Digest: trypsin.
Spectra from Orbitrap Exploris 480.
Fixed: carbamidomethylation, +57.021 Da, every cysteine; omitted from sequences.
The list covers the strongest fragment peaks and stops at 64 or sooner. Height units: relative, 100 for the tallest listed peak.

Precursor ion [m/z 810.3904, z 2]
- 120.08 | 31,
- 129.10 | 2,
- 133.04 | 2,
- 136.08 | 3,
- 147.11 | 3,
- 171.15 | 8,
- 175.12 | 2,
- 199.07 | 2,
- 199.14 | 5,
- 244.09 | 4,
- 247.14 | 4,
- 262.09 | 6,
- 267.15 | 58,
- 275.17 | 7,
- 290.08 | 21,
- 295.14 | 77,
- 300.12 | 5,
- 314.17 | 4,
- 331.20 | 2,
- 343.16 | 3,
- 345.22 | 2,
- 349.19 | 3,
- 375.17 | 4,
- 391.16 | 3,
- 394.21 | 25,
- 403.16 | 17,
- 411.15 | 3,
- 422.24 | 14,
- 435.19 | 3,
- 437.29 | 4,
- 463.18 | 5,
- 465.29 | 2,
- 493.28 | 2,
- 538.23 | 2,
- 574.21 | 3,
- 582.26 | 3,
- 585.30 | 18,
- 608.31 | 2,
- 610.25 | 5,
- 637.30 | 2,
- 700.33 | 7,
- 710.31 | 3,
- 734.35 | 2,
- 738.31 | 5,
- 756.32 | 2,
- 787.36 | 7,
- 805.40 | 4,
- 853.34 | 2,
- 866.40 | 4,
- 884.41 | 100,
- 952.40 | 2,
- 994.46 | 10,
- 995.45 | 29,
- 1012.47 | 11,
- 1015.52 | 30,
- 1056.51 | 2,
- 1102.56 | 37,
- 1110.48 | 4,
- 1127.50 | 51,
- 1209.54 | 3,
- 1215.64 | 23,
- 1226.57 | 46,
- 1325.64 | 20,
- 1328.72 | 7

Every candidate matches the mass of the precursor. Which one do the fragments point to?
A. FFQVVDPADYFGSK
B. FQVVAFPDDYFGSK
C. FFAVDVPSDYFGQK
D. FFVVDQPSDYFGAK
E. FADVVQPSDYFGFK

Candidate D: FFVVDQPSDYFGAK.

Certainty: 99%
Fragment ions: {"120.08": "immonium F", "129.10": "y1-18", "136.08": "immonium Y", "147.11": "y1", "171.15": "int VV-28", "199.14": "int VV", "244.09": "int DQ", "247.14": "int FV", "267.15": "a2", "275.17": "y3", "295.14": "b2", "300.12": "int PSD", "314.17": "int VVD", "343.16": "int VDQ", "394.21": "b3", "422.24": "y4", "463.18": "int PSDY", "465.29": "a4", "493.28": "b4", "585.30": "y5", "608.31": "b5", "610.25": "int PSDYF", "700.33": "y6", "787.36": "y7", "866.40": "y8-18", "884.41": "y8", "994.46": "y9-18", "995.45": "y9-17", "1012.47": "y9", "1110.48": "y10-17", "1127.50": "y10", "1209.54": "y11-17", "1226.57": "y11", "1325.64": "y12"}